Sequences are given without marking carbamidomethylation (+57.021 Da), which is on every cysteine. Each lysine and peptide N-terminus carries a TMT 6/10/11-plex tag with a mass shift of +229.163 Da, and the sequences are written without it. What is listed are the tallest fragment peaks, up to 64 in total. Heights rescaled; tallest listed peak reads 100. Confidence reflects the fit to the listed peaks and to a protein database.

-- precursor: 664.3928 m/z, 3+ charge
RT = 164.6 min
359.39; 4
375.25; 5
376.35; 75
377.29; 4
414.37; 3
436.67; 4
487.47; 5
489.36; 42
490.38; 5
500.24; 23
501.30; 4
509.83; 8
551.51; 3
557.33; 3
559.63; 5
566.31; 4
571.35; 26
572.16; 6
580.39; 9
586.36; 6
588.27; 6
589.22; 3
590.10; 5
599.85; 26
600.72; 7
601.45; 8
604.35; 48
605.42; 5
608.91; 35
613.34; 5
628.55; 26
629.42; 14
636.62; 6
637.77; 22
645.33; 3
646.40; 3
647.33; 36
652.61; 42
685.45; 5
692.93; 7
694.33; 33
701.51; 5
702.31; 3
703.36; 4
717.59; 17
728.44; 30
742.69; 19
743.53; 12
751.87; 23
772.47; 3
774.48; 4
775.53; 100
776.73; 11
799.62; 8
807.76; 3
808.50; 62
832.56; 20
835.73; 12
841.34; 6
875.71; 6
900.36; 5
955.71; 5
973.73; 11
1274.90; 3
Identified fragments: 775.53: b_5+ | 376.35: y_1+ | 808.50: b_12++ | 604.35: y_3+ | 489.36: y_2+ | 608.91: y_8++ | 694.33: b_10++ | 571.35: b_8-H2O++ | 628.55: b_4+ | 599.85: y_8-H2O++ | 751.87: b_11++ | 637.77: b_9++ | 832.56: y_5+ | 717.59: y_4+ | 629.42: b_4+ 13C | 973.73: b_7+ | 776.73: b_5+ 13C | 580.39: b_8++ | 799.62: b_12-H2O++ | 509.83: y_6++ | 586.36: y_3-H2O+ | 490.38: y_2+ 13C | 955.71: b_7-H2O+ | 605.42: y_3+ 13C | 377.29: y_1+ 13C | 1274.90: b_9+ | 414.37: b_2+
Ranked matches:
* AITLFPTWDLDLK, very strong, 99%
Formula: C90[13C]8H153N17[15N]2O24
Share of listed intensity explained: 67%
Backbone bonds with an ion: 9 of 12
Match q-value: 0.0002
Protein match: VPS13-like middle region domain-containing protein (PAPYR_8520, A0ABQ8UDX8)
Protein positions: 1127-1139
Residues the ladder does not order: A1-I2, T3-L4, P6-T7

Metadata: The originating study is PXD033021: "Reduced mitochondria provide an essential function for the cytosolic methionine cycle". Species of origin: Paratrimastix pyriformis. Recorded for this sample: material: cells; tmt channels: differential centrifugation subcellular fractions (LOPIT). Proteolysis was carried out with trypsin. These are CID spectra acquired on Orbitrap Fusion. Fragment tolerance: 0.5 m/z.